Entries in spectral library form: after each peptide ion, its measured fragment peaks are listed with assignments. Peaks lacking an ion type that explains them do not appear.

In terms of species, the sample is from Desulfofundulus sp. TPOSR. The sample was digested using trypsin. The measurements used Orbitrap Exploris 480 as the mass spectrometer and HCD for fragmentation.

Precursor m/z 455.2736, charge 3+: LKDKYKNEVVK
{102.055, 4%} (imm. E)
{129.103, 100%} (y1-H2O)
{130.087, 16%} (y1-NH3)
{136.076, 4%} (imm. Y)
{147.113, 24%} (y1)
{173.129, 8%} (y3^2+)
{246.184, 7%} (y2)
{343.161, 4%} (int. NEV)
{417.574, 5%} (y10^3+)
{417.910, 6%} (y10^3+ isotope)
{504.300, 12%} (y8^2+)
{510.280, 4%} (b8^2+)
{535.288, 6%} (int. KDKY)
{552.805, 6%} (y9-H2O^2+)
{553.307, 14%} (y9-NH3^2+)
{559.818, 8%} (b9^2+)
{561.813, 42%} (y9^2+)
{588.335, 8%} (y5)
{609.346, 5%} (b10^2+)
{616.853, 5%} (y10-H2O^2+)
{617.348, 7%} (y10-NH3^2+)
{625.861, 50%} (y10^2+)
{716.434, 8%} (y6)
{879.492, 9%} (y7)
Match confidence: 0.99